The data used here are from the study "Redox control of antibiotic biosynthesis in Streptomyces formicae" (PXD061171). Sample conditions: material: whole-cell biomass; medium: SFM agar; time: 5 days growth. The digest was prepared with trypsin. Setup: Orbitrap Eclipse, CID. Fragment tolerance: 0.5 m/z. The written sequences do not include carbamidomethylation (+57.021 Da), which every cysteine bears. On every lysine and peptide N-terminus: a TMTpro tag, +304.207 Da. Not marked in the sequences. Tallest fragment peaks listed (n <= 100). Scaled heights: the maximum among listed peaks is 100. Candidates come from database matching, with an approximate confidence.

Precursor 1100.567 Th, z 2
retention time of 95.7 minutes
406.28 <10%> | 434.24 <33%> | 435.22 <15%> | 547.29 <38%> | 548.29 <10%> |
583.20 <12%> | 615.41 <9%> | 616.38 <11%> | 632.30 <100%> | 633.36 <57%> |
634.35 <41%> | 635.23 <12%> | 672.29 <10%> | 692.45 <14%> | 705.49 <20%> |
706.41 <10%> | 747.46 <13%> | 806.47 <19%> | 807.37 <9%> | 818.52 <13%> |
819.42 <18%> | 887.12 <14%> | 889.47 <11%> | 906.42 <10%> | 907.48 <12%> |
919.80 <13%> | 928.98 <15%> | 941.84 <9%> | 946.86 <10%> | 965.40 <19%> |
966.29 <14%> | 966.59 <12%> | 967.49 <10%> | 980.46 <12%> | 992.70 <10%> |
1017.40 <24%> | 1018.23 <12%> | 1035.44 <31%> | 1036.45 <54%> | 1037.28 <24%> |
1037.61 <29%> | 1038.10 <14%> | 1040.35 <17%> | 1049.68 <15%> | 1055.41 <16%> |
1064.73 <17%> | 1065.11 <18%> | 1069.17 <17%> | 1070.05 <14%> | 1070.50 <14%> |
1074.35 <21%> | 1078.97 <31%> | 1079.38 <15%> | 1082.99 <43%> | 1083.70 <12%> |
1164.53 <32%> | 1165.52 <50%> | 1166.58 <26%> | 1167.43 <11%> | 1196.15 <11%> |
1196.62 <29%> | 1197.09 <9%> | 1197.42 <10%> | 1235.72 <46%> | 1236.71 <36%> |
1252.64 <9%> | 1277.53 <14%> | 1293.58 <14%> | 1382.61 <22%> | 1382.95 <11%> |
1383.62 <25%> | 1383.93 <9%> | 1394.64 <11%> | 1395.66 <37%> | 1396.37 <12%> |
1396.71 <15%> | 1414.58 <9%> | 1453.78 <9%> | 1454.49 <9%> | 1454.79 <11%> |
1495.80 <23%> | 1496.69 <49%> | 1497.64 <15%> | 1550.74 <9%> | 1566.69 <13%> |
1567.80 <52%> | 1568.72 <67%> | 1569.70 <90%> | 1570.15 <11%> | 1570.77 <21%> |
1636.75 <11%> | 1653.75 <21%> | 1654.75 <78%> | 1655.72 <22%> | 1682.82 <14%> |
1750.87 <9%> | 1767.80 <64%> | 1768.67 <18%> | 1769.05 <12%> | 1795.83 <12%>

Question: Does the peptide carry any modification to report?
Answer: None to report.

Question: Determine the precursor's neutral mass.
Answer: Computed: 2199.119 Da. Method: (m/z − 1.00728) × 2.

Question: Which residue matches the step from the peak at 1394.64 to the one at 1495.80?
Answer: A difference of 101.16 is observed; it matches threonine (T), residue mass 101.05.

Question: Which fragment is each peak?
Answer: 632.30: y5, 747.46: y6, 965.40: y8, 1036.45: y9, 1165.52: y10, 583.20: y10++, 1293.58: y11, 1394.64: y12, 1495.80: y13, 1566.69: y14, 1653.75: y15, 434.24: b1, 547.29: b2, 705.49: b4, 806.47: b5, 907.48: b6, 1035.44: b7, 1164.53: b8, 1235.72: b9, 1382.61: b10, 1453.78: b11, 1568.72: b12, 1636.75: y15-NH3, 616.38: b3-H2O, 889.47: b6-H2O, 1550.74: b12-H2O, 406.28: a1 or y3, 818.52: y7 or y15-H2O++, 548.29: b2 M+1, 706.41: b4 M+1, 807.37: b5 M+1, 966.29: y8 M+1, 1037.28: y9 M+1, 1166.58: y10 M+1, 1236.71: b9 M+1

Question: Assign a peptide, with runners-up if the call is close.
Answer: ELSATTQEAFADLLCAR
Chance of being right: 0.99
Could also be: none found